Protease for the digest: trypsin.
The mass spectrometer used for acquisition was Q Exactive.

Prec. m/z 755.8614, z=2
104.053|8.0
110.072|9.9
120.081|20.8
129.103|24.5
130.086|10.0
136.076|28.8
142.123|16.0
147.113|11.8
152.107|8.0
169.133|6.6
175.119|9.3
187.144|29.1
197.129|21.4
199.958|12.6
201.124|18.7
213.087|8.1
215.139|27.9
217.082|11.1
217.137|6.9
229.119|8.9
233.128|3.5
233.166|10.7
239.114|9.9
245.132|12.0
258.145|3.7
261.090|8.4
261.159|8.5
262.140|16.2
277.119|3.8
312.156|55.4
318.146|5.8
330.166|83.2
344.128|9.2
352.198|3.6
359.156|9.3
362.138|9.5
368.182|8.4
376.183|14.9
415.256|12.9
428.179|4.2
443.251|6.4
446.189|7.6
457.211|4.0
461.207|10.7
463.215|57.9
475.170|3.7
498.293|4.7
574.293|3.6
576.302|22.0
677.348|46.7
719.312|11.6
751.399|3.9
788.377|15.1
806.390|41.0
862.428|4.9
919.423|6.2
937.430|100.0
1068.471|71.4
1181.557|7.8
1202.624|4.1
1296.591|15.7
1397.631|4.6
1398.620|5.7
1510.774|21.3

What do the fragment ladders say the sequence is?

The uncharged mass of the precursor at m/z 755.8614 (2+) is 1509.708 Da.

Take water plus a proton (19.018) as the start and read the y series from the C-terminus:
y1 147.113: +128.095 = K
y2 262.140: +115.027 = D
y3 376.183: +114.043 = N
y4 463.215: +87.032 = S
y5 576.302: +113.087 = L/I
y6 677.348: +101.046 = T
y7 806.390: +129.042 = E
y8 937.430: +131.040 = M
y9 1068.471: +131.041 = M
y10 1181.557: +113.086 = L/I
y11 1296.591: +115.034 = D
y12 1397.631: +101.040 = T
Last y ion to whole peptide (MH+): 113.08 = L/I

b series from the N-terminal end, starting value H+ (1.007):
b2 215.139: +214.132 = perhaps L/I + T (order unknown)
b3 330.166: +115.027 = D
b4 443.251: +113.085 = L/I
b5 574.293: +131.042 = M

This spectrum was matched to LTDLMMETLSNDK, which has a computed mass of 1509.705 Da. The masses do not tell L from I, so that choice is not read from the ladders.

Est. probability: 99%
Marked peaks:
104.053  imm M
129.103  y1-18
130.086  y1-17
147.113  y1
187.144  a2
197.129  b2-18
201.124  LS internal
215.139  b2
217.082  TD internal
217.137  LM-28 internal
229.119  DL internal
245.132  LM internal
261.090  ME internal
262.140  y2
312.156  b3-18
330.166  b3
344.128  MET-18 internal
359.156  y3-17
362.138  MET internal
376.183  y3
415.256  a4
443.251  b4
446.189  y4-17
461.207  TDLM internal
463.215  y4
574.293  b5
576.302  y5
677.348  y6
788.377  y7-18
806.390  y7
919.423  y8-18
937.430  y8
1068.471  y9
1181.557  y10
1296.591  y11
1397.631  y12